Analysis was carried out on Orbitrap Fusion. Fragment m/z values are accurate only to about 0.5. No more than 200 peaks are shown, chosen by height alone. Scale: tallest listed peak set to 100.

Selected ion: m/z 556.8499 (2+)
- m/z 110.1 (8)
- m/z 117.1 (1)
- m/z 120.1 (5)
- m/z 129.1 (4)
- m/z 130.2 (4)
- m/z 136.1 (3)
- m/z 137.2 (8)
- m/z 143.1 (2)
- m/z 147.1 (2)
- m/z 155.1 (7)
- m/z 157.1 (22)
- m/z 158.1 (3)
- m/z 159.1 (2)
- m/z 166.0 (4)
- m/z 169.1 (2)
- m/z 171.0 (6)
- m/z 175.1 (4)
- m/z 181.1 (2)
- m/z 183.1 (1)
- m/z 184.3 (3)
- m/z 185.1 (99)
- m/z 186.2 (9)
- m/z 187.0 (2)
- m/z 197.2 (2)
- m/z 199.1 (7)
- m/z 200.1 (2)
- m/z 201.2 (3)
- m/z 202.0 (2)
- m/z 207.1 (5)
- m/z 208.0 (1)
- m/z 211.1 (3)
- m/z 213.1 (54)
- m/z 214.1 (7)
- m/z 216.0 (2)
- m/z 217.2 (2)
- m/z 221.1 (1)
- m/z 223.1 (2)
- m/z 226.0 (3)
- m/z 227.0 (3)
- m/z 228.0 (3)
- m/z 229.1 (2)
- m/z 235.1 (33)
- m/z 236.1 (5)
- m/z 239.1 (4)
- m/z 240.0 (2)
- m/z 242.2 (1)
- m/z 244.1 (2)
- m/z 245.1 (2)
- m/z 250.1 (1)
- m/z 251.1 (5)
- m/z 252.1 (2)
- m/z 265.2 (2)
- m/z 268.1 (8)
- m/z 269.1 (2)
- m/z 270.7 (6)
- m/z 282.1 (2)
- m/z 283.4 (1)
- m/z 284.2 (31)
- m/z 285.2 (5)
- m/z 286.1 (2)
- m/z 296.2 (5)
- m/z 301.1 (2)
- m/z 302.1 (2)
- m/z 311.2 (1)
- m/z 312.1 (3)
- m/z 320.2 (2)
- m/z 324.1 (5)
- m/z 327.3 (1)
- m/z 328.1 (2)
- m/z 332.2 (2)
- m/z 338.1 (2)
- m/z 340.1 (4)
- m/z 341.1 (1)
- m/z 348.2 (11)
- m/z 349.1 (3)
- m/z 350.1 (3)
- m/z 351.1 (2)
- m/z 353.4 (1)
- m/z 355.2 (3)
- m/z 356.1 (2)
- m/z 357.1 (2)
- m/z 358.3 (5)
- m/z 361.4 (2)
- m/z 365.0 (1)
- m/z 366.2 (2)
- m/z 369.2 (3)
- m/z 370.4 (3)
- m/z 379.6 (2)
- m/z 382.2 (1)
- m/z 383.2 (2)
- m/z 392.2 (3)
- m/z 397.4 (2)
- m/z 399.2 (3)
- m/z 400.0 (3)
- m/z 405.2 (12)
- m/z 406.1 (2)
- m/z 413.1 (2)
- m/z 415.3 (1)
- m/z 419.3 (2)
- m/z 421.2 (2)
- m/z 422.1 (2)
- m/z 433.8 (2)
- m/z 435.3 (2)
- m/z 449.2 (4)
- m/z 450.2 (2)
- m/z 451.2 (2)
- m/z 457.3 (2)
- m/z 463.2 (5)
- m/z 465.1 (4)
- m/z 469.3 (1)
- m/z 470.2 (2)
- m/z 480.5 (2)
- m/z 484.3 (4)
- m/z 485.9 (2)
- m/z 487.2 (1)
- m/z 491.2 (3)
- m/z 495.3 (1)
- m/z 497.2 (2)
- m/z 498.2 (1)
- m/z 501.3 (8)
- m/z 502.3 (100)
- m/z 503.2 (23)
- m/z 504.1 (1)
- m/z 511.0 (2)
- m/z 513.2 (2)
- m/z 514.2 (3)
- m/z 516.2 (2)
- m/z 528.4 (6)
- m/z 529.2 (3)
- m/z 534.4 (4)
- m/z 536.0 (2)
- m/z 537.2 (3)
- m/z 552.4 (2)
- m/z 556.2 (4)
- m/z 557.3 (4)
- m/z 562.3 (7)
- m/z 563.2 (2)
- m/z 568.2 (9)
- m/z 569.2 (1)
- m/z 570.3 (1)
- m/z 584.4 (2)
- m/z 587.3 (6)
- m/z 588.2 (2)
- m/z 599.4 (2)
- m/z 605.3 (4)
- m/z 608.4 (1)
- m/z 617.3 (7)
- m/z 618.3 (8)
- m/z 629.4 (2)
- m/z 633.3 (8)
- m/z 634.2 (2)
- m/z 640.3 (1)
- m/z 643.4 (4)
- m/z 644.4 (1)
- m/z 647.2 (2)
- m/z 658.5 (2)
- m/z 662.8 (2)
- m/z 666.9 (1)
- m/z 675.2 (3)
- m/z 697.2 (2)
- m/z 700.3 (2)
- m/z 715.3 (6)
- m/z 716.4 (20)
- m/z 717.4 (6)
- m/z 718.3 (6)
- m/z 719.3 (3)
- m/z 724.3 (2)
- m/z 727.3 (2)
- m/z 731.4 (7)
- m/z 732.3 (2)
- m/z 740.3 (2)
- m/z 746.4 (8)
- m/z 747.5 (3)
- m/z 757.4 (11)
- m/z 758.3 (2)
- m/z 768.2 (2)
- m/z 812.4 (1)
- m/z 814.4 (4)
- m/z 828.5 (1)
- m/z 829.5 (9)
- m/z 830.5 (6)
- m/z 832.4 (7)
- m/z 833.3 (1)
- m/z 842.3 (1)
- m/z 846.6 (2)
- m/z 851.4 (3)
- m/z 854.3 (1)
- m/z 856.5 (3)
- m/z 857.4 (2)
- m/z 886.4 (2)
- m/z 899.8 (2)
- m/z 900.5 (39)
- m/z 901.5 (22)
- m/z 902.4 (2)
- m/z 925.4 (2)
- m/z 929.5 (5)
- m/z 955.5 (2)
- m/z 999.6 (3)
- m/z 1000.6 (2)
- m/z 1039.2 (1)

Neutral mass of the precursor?
Neutral mass = 2 × (m/z − 1.00728) = 1111.685 Da.

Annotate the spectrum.
155.1 -> y1 +K(+8.01); 268.1 -> y2 +I; 405.2 -> y3 +H; 502.3 -> y4 +P; 617.3 -> y5 +D; 716.4 -> y6 +V; 829.5 -> y7 +I; 900.5 -> y8 +A; 999.6 -> y9 +V; 213.1 -> b2 +LV; 284.2 -> b3 +A; 137.2 -> y1-H2O; 251.1 -> y2-NH3; 484.3 -> y4-H2O; 185.1 -> a2; 369.2 -> a4; 110.1 -> immonium H; 406.1 -> y3 iso1; 503.2 -> y4 iso1; 717.4 -> y6 iso1; 830.5 -> y7 iso1; 901.5 -> y8 iso1; 1000.6 -> y9 iso1

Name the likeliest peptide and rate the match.
LVAIVDPHIK(+8.01) (secure)

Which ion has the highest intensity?
It is y4 at m/z 502.3: the last 4 residues (PHIK), charge 1+.

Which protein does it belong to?
Neutral alpha-glucosidase AB (GANAB, Q14697), residues 463 to 472.